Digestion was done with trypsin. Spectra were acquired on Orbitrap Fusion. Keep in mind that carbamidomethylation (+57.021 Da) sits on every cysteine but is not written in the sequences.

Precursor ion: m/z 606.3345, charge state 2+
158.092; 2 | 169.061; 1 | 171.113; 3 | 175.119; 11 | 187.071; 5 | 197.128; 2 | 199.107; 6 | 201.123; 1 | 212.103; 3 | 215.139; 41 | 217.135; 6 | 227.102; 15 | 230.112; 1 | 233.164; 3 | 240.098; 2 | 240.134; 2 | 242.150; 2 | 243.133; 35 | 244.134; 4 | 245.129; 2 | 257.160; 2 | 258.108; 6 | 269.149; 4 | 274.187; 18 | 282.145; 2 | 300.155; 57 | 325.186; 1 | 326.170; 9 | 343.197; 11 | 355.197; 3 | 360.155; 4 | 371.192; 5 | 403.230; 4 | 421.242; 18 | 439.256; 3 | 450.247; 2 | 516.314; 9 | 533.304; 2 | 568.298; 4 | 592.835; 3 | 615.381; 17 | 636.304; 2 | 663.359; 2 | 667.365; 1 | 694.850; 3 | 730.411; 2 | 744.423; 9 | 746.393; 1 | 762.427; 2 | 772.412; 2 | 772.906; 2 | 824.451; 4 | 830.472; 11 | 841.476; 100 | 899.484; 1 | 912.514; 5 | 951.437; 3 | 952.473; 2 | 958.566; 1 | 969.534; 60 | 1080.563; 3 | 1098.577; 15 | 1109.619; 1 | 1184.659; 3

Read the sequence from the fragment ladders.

The precursor has m/z 606.3345 and charge 2+, which gives a neutral mass of 1210.654 Da.

y ions read from the C-terminal end; the starting point is water plus a proton (19.018):
y1 175.119: +156.101 = R
y2 274.187: +99.068 = V
y3 403.230: +129.043 = E
y4 516.314: +113.084 = L/I
y5 615.381: +99.067 = V
y6 744.423: +129.042 = E
y7 841.476: +97.053 = P
y8 912.514: +71.038 = A
y9 969.534: +57.020 = G
y10 1098.577: +129.043 = E
Step from the last y ion to MH+: 113.08 = L/I

b ladder as read from the N-terminus, with a proton (1.007) as the base:
b2 243.133: +242.126 = a gap that fits E + L/I, or K + N (order open)
b3 300.155: +57.022 = G
b4 371.192: +71.037 = A

This spectrum was matched to IEGAPEVLEVR, which has a computed mass of 1210.656 Da. Caveat: nothing in these steps tells L from I.

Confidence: 0.99
What each peak is: 158.092 (y1-NH3) | 169.061 (internal-EG-H2O) | 175.119 (y1) | 187.071 (internal-EG) | 199.107 (internal-PE-CO) | 215.139 (a2) | 227.102 (internal-PE) | 240.098 (internal-EGA-H2O) | 243.133 (b2) | 257.160 (y2-NH3) | 258.108 (internal-EGA) | 274.187 (y2) | 282.145 (b3-H2O) | 300.155 (b3) | 326.170 (internal-PEV) | 343.197 (a4) | 371.192 (b4) | 403.230 (y3) | 421.242 (y7++) | 439.256 (internal-PEVL) | 516.314 (y4) | 568.298 (internal-PEVLE) | 615.381 (y5) | 667.365 (internal-PEVLEV) | 744.423 (y6) | 824.451 (y7-NH3) | 841.476 (y7) | 912.514 (y8) | 969.534 (y9) | 1080.563 (y10-H2O) | 1098.577 (y10)